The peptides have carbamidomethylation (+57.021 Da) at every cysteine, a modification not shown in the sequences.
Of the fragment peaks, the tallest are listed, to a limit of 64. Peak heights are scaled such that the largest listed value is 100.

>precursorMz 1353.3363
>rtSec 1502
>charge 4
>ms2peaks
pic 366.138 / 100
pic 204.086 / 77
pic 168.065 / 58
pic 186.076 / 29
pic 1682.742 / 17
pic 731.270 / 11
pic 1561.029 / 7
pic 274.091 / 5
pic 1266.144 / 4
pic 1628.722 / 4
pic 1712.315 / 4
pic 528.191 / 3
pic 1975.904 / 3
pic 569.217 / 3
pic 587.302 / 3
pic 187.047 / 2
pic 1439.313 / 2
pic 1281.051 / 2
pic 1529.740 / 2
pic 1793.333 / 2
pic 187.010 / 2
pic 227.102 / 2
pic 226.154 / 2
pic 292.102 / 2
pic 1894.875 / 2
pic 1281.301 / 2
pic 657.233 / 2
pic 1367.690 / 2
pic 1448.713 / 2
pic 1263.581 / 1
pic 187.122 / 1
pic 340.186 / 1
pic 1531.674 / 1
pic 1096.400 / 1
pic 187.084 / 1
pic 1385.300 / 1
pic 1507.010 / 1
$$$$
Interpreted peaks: none
Putative peptide: no reliable match
Observed mass: 5409.316 Da

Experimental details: Digestion: trypsin. Which fragmentation method? HCD.